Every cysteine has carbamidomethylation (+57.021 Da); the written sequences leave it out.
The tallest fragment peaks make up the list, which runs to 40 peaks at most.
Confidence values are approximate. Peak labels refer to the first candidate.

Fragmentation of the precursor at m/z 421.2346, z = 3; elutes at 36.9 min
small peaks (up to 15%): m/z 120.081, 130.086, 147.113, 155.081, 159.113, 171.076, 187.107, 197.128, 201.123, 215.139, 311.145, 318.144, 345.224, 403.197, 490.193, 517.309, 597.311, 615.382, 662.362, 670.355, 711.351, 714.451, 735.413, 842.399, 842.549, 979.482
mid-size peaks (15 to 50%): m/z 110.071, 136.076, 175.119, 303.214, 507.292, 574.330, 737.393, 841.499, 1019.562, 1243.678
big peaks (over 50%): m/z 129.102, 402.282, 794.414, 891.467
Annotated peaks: 175.119 y1, 303.214 y2, 402.282 y3, 517.309 y4, 574.330 y5, 737.393 y6, 794.414 y7, 891.467 y8, 1019.562 y9, 507.292 b5-H2O, 670.355 b6-H2O, 842.399 b8-H2O, 215.139 a2, 155.081 internal-PG, 318.144 internal-PGY, 490.193 internal-PGYGD, 136.076 imm Y
Likeliest peptide: ELKPGYGDVKR (very high)
PTMs: none | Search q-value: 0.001 | Measured neutral mass: 1260.682 Da | Order not fixed by the main ion series: E1-L2

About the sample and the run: The peptides come from proteins digested with trypsin. Instrument = Orbitrap Exploris 480.